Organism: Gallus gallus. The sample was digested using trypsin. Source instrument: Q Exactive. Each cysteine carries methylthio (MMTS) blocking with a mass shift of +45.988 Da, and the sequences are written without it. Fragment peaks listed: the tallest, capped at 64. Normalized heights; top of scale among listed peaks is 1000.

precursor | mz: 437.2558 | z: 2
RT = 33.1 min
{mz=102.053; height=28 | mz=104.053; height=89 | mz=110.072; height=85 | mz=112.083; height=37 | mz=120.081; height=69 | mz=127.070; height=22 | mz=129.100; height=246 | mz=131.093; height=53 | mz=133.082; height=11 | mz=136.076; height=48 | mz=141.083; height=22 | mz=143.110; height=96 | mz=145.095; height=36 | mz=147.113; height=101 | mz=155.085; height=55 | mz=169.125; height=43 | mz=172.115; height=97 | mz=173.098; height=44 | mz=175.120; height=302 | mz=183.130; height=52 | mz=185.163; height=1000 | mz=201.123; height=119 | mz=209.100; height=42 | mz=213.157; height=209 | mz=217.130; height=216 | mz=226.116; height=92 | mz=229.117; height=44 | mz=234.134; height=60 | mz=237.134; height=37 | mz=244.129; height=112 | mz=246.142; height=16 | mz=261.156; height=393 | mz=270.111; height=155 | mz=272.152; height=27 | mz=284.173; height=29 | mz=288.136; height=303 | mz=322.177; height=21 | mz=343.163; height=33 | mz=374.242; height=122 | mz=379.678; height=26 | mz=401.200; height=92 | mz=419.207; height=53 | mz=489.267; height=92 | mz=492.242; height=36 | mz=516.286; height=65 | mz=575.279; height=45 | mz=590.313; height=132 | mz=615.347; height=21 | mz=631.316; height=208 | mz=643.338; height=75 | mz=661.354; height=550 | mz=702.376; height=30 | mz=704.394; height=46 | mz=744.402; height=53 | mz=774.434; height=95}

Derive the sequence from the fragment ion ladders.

With a charge of 2+, the precursor at m/z 437.2558 amounts to 872.497 Da as a neutral molecule.

y series from the C-terminal end, starting value H2O + H+ (19.018):
y1 147.113: +128.095 = K
y2 261.156: +114.043 = N
y3 374.242: +113.086 = L/I
y4 489.267: +115.025 = D
y5 590.313: +101.046 = T
y6 661.354: +71.041 = A
y7 774.434: +113.080 = L/I
MH+ exceeds the last y ion by 99.07, corresponding to V

The matching sequence is VIATDINK, which has a calculated mass of 872.497 Da. Note that the steps do not separate L from I.

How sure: 0.99
Peak assignments: 147.113: y1 +K; 261.156: y2 +N; 374.242: y3 +I; 489.267: y4 +D; 590.313: y5 +T; 661.354: y6 +A; 774.434: y7 +I; 213.157: b2 +VI; 244.129: y2-17; 643.338: y6-18; 322.177: y6-18^2+; 185.163: a2; 201.123: internal-DI-28; 229.117: internal-DI; 343.163: internal-DIN; 401.200: internal-IATD